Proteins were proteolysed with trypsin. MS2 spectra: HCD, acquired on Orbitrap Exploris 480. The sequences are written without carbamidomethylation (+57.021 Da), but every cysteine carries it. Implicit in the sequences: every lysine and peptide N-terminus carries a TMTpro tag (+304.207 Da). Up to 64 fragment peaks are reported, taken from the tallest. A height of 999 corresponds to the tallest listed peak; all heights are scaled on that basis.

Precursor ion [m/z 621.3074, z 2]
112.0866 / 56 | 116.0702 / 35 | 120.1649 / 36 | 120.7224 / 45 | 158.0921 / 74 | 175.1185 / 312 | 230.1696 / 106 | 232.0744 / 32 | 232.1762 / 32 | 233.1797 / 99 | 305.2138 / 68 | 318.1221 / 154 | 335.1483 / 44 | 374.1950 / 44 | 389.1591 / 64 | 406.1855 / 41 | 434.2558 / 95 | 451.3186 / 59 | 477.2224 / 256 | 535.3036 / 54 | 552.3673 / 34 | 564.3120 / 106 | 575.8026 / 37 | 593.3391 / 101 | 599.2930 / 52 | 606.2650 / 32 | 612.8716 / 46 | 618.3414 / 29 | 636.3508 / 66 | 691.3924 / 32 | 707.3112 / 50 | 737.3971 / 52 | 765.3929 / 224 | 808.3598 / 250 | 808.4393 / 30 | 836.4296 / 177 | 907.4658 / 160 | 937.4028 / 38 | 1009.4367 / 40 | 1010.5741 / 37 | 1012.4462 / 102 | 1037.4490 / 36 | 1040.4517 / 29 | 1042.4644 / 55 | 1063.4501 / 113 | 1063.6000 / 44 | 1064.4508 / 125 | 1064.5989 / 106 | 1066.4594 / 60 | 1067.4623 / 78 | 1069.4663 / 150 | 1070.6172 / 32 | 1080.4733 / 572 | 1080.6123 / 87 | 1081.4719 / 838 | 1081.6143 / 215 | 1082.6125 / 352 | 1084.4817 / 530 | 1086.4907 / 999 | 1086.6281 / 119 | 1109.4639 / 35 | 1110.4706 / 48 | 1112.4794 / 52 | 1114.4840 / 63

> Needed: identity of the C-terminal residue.
Arginine, i.e. R.

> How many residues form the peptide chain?
The peptide has 8 residues.

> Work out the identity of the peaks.
175.1185 y1 | 335.1483 y2 | 406.1855 y3 | 477.2224 y4 | 606.2650 y5 | 707.3112 y6 | 808.3598 y7 | 434.2558 b1 | 535.3036 b2 | 636.3508 b3 | 765.3929 b4 | 836.4296 b5 | 907.4658 b6 | 158.0921 y1-NH3 | 318.1221 y2-NH3 | 389.1591 y3-NH3 | 618.3414 b3-H2O | 737.3971 a4 | 808.4393 a5 | 112.0866 imm. R-NH3 | 305.2138 tag ion

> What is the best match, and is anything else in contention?
ETTEAACR (prob. 99%)

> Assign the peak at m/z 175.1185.
m/z 175.1185: y1, the last residue (R), charge 1+.